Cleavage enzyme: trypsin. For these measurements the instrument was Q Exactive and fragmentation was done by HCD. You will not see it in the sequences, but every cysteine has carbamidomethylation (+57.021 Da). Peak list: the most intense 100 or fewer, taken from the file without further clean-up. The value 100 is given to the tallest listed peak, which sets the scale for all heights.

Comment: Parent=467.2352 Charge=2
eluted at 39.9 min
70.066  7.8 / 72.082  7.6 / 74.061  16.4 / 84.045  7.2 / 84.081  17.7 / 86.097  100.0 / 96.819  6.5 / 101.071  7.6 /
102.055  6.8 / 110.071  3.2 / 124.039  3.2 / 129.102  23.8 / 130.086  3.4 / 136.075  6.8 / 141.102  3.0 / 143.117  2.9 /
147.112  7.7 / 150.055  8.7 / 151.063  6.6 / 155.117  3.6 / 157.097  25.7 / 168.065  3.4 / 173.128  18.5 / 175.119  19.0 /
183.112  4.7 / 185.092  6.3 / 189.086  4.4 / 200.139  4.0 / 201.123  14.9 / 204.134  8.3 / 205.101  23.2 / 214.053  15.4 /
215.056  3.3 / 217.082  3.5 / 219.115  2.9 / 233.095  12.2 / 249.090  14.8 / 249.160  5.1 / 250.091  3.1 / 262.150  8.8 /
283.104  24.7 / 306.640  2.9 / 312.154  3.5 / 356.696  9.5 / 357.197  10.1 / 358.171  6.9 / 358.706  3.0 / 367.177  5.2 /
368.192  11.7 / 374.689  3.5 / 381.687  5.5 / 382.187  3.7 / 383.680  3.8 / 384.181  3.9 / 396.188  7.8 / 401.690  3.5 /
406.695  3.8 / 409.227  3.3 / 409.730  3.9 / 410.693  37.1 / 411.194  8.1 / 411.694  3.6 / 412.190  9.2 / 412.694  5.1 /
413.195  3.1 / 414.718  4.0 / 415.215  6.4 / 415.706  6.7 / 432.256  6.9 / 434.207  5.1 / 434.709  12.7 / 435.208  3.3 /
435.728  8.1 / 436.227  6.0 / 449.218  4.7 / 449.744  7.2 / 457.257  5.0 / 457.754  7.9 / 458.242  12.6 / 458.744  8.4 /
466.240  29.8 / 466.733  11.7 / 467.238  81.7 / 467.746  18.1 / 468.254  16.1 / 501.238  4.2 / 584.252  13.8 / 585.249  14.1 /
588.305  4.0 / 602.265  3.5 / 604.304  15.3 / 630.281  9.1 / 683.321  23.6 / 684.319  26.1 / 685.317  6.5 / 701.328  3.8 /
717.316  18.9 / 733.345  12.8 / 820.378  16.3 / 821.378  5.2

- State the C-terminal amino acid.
  Arginine, symbol R.

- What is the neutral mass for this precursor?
  A neutral mass of 932.456 Da follows from (m/z − 1.00728) × 2.

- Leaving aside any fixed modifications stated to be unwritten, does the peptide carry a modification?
  Affirmative: deamidation on N5.

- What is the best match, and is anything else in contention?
  1) ISEGN[+0.9840]KER, 99%

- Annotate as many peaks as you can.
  [(84.05, "immonium E-18"), (84.08, "immonium K-17"), (86.10, "immonium L/I"), (102.06, "immonium E"), (173.13, "a2"), (175.12, "y1"), (183.11, "b2-18"), (201.12, "b2"), (312.15, "b3-18"), (358.17, "y6-18^2"), (367.18, "y6^2"), (401.69, "y7-18^2"), (410.69, "y7^2"), (411.19, "y7^2 iso1"), (411.69, "y7^2 iso2"), (432.26, "y3"), (467.24, "parent^2"), (604.30, "y5"), (733.35, "y6"), (820.38, "y7"), (821.38, "y7 iso1")]

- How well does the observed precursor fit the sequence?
  Calculated m/z: 467.2354; error: -0.5 ppm.